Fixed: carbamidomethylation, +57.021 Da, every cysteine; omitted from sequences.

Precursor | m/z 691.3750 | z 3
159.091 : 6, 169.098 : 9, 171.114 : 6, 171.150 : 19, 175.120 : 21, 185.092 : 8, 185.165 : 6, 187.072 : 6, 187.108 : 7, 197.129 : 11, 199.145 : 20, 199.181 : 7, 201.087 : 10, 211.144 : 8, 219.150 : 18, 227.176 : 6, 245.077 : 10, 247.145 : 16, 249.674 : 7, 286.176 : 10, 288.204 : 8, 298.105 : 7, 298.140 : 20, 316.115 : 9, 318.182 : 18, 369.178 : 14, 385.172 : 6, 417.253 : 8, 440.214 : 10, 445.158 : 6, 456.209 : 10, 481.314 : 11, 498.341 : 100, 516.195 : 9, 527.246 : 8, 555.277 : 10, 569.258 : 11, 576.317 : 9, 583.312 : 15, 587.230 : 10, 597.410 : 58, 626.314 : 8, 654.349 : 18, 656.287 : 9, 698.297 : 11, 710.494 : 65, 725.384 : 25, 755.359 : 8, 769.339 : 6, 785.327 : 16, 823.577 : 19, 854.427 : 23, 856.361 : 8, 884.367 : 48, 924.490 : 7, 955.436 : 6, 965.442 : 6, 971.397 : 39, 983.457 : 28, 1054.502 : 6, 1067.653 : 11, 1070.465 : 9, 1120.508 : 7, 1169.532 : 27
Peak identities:
- y(1), 175.120
- y(2), 288.204
- y(4), 498.341
- y(4)^2, 249.674
- y(5), 597.410
- y(6), 710.494
- y(7), 823.577
- y(9), 1067.653
- b(2), 247.145
- b(3), 318.182
- b(4), 417.253
- b(10), 1120.508
- y(4)-17, 481.314
- a(2), 219.150
- int AED-18, 298.105
- int AED, 316.115
- int AEDE, 445.158
First choice: FVAVLDCAEDELLVPLLR (99%)
Modifications: only the fixed ones; Chemical formula: C94H154N22O28S; Theoretical neutral mass: 2071.1024 Da; Bonds covered: 11 of 17; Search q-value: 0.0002; From protein: GNAT family N-acetyltransferase (SRIMR7_22865, A0ABY3Z4W9); Observed mass: 2071.103 Da

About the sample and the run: The material is from Streptomyces rimosus subsp. rimosus. The proteins had been digested by trypsin. Measured on Q Exactive HF. Processing: isotope clusters collapsed and converted to charge 1; other peaks left as measured.